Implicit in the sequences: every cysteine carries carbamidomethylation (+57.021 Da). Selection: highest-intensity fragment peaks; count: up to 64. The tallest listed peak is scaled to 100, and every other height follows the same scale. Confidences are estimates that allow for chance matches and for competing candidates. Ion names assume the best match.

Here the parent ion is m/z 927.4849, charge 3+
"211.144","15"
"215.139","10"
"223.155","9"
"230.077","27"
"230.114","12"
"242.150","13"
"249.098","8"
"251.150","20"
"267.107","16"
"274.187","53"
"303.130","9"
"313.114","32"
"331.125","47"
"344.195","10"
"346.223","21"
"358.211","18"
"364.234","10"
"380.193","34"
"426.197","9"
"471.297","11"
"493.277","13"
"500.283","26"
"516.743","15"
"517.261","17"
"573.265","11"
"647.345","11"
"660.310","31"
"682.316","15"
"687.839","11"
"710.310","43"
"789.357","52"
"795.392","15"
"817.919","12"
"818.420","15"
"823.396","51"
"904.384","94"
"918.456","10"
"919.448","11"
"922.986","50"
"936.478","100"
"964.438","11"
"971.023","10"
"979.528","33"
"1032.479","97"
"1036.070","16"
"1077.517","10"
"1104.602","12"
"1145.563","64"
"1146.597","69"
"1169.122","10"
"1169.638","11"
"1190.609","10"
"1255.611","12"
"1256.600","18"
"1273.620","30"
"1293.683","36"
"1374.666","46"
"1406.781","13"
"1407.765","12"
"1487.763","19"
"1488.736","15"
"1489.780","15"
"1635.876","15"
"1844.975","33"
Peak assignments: 274.187 y2, 500.283 y4, 660.310 y5, 789.357 y6, 904.384 y7, 1032.479 y8, 516.743 y8^2+, 1145.563 y9, 1273.620 y10, 1374.666 y11, 687.839 y11^2+, 1487.763 y12, 817.919 y13^2+, 1844.975 y15, 922.986 y15^2+, 979.528 y16^2+, 1036.070 y17^2+, 1104.602 y18^2+, 1169.122 y19^2+, 230.077 b2, 331.125 b3, 710.310 b6, 823.396 b7, 936.478 b8, 1293.683 b11, 647.345 b11^2+, 1406.781 b12, 1635.876 b14, 1255.611 y10-18, 1256.600 y10-17, 313.114 b3-18, 426.197 b4-18, 919.448 b8-17, 303.130 a3, 682.316 a6, 211.144 internal LP, 215.139 internal TI, 223.155 internal HL-28, 230.114 internal TQ, 242.150 internal QL, 249.098 internal EH-18, 251.150 internal HL, 267.107 internal EH, 358.211 internal PLF, 364.234 internal HLL, 380.193 internal IEH, 471.297 internal LPLF, 493.277 internal IEHL, 818.420 y13^2+ M+1
Leading candidate: DNTIEHLLPLFLTQLKDECPEVR
Chance of being right: 99%
Mass error: +4.1 ppm | Bond coverage: 18 of 22 | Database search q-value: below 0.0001 | Organism: Dreissena polymorpha | Residues the ladder does not order: D1-N2, P9-L10, P20-E21, V22-R23

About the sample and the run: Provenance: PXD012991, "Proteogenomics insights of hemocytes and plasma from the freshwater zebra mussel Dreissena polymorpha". The sample comes from Dreissena polymorpha. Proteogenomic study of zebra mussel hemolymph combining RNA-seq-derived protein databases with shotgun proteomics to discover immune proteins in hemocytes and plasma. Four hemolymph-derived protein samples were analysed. Enzyme: trypsin. The instrument in this experiment was Q Exactive.